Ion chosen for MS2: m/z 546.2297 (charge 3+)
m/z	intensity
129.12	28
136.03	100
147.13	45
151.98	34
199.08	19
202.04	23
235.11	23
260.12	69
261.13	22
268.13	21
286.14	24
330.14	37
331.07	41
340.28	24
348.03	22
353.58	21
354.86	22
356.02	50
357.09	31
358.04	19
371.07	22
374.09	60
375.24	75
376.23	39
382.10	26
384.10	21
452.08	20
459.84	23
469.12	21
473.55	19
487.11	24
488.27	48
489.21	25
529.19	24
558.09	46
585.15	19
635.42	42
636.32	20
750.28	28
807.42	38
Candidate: SNS(+79.97)SEASSGDFLDLK (confidence 50%); SNSS(+79.97)EASSGDFLDLK (confidence 20%); S(+79.97)NSSEASSGDFLDLK (confidence 15%); SNSSEASS(+79.97)GDFLDLK (confidence 5%)
Localization is not certain.
Protein match: Jupiter microtubule associated homolog 1 (Jpt1, P97825)
Observed mass: 1635.667 Da
Fragment assignments (top candidate):
147.13 → y1
260.12 → y2
375.24 → y3
488.27 → y4
635.42 → y5
750.28 → y6
807.42 → y7
202.04 → b2
585.15 → b5
129.12 → y1-H2O
487.11 → b5-H3PO4
636.32 → y5 iso1

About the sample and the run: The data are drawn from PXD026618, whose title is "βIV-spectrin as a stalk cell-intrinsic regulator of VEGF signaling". The sample was prepared from Mus musculus. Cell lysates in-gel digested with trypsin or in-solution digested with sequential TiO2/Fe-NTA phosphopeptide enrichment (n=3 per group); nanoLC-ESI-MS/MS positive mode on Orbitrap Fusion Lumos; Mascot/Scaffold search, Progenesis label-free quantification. Sample details: material: endothelial cells; extract: phosphopeptide enrichment, TiO2. For these measurements the instrument was Orbitrap Fusion Lumos. Fragment m/z values are accurate only to about 0.5.